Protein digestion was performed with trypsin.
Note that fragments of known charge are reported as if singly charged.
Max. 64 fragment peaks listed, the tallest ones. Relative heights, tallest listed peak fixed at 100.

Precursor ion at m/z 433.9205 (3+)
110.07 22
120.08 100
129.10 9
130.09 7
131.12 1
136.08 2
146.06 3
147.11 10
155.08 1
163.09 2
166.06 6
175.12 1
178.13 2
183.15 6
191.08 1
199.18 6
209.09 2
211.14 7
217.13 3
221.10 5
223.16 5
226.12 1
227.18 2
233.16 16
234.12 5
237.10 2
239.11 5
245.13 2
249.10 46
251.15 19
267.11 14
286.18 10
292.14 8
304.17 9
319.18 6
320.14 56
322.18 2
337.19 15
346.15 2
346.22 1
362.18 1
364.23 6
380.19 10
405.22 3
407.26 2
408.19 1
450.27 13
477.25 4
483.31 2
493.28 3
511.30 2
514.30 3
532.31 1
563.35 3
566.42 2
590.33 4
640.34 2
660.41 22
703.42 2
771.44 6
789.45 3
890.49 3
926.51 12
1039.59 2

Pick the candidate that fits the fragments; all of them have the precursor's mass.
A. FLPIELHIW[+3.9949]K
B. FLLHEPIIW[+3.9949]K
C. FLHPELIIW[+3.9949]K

Candidate B: FLLHEPIIW[+3.9949]K.

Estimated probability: 0.90
Annotation:
y1+ 147.11
y2+ 337.19
y3+ 450.27
y4+ 563.35
y5+ 660.41
y6+ 789.45
y7+ 926.51
y8+ 1039.59
b4+ 511.30
b5+ 640.34
y1-H2O+ 129.10
y1-NH3+ 130.09
y2-H2O+ 319.18
y6-H2O+ 771.44
a2+ 233.16
a4+ 483.31
internal PI-CO 183.15
internal LL-CO 199.18
internal PI 211.14
internal LH-CO 223.16
internal LL 227.18
internal HE-CO 239.11
internal HE-H2O 249.10
internal LH 251.15
internal HE 267.11
internal IW[+3.9949] 304.17
internal LHE-H2O 362.18
internal LLH 364.23
internal LHE 380.19
internal LHEP 477.25
internal LLHE 493.28
internal PIIW[+3.9949] 514.30
H immonium 110.07
F immonium 120.08